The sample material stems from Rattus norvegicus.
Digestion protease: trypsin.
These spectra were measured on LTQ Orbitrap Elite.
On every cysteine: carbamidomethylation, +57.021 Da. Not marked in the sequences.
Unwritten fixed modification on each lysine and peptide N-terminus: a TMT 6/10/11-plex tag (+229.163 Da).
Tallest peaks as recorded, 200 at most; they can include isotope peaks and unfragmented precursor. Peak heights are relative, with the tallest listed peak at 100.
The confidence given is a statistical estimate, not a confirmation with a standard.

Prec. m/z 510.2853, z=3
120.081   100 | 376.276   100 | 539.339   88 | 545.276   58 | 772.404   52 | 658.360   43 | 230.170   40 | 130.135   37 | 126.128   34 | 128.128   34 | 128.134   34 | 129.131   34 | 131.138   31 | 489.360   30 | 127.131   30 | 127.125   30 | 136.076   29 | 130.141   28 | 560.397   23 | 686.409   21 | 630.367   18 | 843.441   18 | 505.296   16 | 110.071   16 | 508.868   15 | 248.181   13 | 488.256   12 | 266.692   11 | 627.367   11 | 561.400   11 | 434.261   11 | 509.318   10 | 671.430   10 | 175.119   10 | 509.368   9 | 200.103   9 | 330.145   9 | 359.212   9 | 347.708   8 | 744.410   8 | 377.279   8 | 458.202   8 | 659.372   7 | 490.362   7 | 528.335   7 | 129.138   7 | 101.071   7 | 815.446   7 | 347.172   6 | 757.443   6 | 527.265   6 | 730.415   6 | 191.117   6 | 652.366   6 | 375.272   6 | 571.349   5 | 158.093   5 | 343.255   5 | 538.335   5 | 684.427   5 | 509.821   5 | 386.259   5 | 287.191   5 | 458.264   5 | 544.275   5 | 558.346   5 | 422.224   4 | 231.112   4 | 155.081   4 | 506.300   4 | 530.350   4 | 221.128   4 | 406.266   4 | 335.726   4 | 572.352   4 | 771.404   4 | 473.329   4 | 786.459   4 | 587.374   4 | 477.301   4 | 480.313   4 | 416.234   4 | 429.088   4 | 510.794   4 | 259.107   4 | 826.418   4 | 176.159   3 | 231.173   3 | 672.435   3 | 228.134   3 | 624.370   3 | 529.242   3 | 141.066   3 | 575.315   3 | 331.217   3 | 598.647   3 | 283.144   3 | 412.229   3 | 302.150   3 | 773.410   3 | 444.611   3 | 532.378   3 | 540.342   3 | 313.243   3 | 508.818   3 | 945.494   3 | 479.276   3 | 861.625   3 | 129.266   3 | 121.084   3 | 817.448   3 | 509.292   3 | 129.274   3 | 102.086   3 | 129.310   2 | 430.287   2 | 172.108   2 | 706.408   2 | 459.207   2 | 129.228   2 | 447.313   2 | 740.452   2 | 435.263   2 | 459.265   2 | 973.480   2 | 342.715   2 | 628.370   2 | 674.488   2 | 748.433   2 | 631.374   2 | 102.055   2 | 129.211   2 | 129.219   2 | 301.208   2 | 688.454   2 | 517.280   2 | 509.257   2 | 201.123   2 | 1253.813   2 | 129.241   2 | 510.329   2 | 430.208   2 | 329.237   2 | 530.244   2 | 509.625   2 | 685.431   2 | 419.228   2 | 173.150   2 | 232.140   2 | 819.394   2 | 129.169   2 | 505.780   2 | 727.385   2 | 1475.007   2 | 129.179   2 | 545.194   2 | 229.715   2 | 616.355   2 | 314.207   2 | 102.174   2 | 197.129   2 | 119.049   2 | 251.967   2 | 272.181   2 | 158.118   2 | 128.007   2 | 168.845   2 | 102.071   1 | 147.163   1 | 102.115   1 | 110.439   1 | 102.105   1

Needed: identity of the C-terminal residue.
Lysine, K.

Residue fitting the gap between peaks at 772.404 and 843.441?
A difference of 71.037 is observed; it matches alanine (A), residue mass 71.037.

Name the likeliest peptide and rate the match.
EEGLNAFYK (prob. 0.99)

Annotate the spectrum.
102.06 (Imm-E) | 120.08 (Imm-F) | 121.08 (Imm-F isotope) | 126.13 (reporter) | 127.13 (reporter) | 127.13 (reporter) | 128.13 (reporter) | 128.13 (reporter) | 129.13 (reporter) | 129.14 (reporter) | 130.14 (reporter) | 130.14 (reporter) | 131.14 (reporter) | 136.08 (Imm-Y) | 228.13 (internal-LN) | 230.17 (cleaved tag) | 231.17 (cleaved tag isotope) | 331.22 (a1) | 359.21 (b1) | 376.28 (y1) | 377.28 (y1 isotope) | 488.26 (b2) | 517.28 (a3) | 527.27 (b3-H2O) | 539.34 (y2) | 540.34 (y2 isotope) | 545.28 (b3) | 630.37 (a4) | 631.37 (a4 isotope) | 658.36 (b4) | 686.41 (y3) | 744.41 (a5) | 757.44 (y4) | 772.40 (b5) | 773.41 (b5 isotope) | 815.45 (a6) | 826.42 (b6-NH3) | 843.44 (b6) | 973.48 (b7-NH3)

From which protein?
Solute carrier family 25 member 3 (Slc25a3, P16036), residues 204 to 212.